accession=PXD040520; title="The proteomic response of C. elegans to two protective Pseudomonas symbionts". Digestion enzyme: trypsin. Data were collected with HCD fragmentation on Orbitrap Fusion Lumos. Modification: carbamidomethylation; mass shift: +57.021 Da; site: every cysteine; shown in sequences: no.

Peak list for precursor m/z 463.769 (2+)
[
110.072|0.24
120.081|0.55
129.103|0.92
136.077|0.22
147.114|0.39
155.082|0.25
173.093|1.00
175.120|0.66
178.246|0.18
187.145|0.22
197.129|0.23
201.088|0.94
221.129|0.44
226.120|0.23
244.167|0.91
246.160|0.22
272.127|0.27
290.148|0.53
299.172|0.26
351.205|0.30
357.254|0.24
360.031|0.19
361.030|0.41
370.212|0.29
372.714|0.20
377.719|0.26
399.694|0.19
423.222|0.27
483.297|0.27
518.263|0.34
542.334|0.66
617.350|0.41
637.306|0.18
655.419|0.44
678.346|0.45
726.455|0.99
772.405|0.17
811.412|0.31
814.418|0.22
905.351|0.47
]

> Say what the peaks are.
147.114: y1 +K
244.167: y2 +P
357.254: y3 +L
542.334: y5 +GQ
655.419: y6 +L
726.455: y7 +A
201.088: b2 +AE
272.127: b3 +A
129.103: y1-H2O
173.093: a2
299.172: internal LGQ
370.212: internal ALGQ

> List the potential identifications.
AEALGQLPK 0.99

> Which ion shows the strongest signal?
m/z 173.093 is labelled a2, which refers to the first 2 residues (AE), charge 1+, minus CO.

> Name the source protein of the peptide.
Prefoldin subunit 2 (pfd-2, Q9N5M2), residues 132 to 140.